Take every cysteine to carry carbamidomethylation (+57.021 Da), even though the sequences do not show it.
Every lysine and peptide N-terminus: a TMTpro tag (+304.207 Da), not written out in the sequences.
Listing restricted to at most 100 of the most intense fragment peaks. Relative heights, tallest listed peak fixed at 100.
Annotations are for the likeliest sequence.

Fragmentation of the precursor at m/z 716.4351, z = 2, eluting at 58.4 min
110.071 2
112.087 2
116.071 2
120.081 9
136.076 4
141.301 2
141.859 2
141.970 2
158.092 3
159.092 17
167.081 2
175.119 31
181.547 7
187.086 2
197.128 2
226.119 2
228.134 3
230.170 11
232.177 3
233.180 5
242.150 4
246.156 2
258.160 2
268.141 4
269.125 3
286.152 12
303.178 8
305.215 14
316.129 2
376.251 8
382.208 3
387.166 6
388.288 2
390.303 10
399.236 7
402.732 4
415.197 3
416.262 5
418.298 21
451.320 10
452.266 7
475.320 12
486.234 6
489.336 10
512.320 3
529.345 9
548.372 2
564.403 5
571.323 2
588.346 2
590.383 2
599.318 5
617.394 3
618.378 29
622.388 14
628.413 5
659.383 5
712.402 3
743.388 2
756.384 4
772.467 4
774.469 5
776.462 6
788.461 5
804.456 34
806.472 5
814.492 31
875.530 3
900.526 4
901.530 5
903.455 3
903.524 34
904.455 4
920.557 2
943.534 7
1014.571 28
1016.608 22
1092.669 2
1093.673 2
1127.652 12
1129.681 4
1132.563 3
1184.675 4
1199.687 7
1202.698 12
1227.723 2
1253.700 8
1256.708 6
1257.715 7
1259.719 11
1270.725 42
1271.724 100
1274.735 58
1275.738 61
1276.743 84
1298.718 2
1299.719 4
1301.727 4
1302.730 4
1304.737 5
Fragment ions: 112.087 [imm(R-NH3)], 158.092 [y1-NH3], 159.092 [imm(W)], 175.119 [y1], 286.152 [y2-NH3], 303.178 [y2], 305.215 [tag ion], 387.166 [internal-AEW], 390.303 [a1], 399.236 [y3-NH3], 415.197 [internal-EWV], 416.262 [y3], 418.298 [b1], 486.234 [internal-AEWV], 489.336 [b2], 512.320 [y4-NH3], 529.345 [y4], 590.383 [a3], 618.378 [b3], 628.413 [y5], 776.462 [a4], 804.456 [b4], 814.492 [y6], 875.530 [a5], 903.524 [b5], 943.534 [y7], 1014.571 [y8], 1016.608 [b6]
Candidate peptides: {"LAEWVLIQR": "confident"}
Calculated mass: 1430.8570 Da; Share of listed intensity explained: 36%; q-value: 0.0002; Source protein: Pogo transposable element with ZNF domain (Pogz, Q8BZH4); Protein's organism: Mus musculus; Neutral mass: 1430.856 Da; Order not fixed by the main ion series: none

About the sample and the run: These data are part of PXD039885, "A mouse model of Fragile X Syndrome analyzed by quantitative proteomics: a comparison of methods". Species: Mus musculus. Sample details: material: cerebellum; tmt mix: wild type and Fmr1 knockout. Digest: trypsin. Mass spectrometer Orbitrap Eclipse, fragmentation HCD.